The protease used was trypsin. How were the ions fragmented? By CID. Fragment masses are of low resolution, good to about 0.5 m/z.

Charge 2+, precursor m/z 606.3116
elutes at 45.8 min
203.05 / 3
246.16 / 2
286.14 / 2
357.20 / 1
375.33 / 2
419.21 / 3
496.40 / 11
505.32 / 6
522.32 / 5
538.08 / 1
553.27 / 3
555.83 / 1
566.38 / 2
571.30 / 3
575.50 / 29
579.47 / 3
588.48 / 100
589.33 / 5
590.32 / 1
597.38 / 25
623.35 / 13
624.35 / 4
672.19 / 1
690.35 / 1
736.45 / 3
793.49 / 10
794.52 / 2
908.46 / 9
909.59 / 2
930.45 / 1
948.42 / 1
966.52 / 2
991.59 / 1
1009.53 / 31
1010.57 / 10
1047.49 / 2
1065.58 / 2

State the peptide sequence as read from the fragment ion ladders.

Precursor m/z 606.3116 at 2+ works out to 1210.609 Da neutral mass.

Starting from water plus a proton (19.018), the y series reads from the C-terminus:
y2 246.16: +227.14 = a gap (could be A + R, or K/Q + V, or L/I + N, in either order)
y3 375.33: +129.17 = E
y4 522.32: +146.99 = F
y5 623.35: +101.03 = T
y6 736.45: +113.10 = L/I
y7 793.49: +57.04 = G
y8 908.46: +114.97 = D
y9 1009.53: +101.07 = T
Step from the final y ion to the whole peptide (MH+): 202.09 = a gap (could be A + M, or C + V, or D + S, or T + T, in either order)

The b ladder begins at 1.007 (a proton) and is read from the N-terminus:
b2 203.05: +202.04 = a gap (could be A + M, or C + V, or D + S, or T + T, in either order)
b4 419.21: +216.16 = a gap (could be C + L/I, or D + T, or E + S, in either order)
b6 589.33: +170.12 = a gap (could be A + V, or G + L/I, in either order)
b7 690.35: +101.02 = T
b9 966.52: +276.17 = a gap (could be E + F, or E + M(+15.99), or L/I + Y, in either order)
b10 1065.58: +99.06 = V
Taking water and the last b ion from MH+ leaves 128.03 = K/Q

From these steps alone: [gap 202.04]TDGLTFEV(K/Q). Each L may be isoleucine.

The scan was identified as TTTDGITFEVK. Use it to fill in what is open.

Gap 202.04 -> TT (202.095)
Calculated mass 1210.608 Da; observed 1210.609 Da.

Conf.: near certain, 99%
Fragment annotation: 1009.53 (y9), 597.38 (prec-H2O^2), 623.35 (y5), 496.40 (y9-H2O^2), 793.49 (y7), 1010.57 (y9 13C), 908.46 (y8), 522.32 (y4), 589.33 (b6), 624.35 (y5 13C), 736.45 (y6), 571.30 (b6-H2O), 203.05 (b2), 419.21 (b4), 794.52 (y7 13C), 1065.58 (b10), 1047.49 (b10-H2O), 909.59 (y8 13C), 286.14 (b3-H2O), 375.33 (y3), 966.52 (b9), 246.16 (y2), 991.59 (y9-H2O), 948.42 (b9-H2O), 690.35 (b7), 590.32 (b6 13C)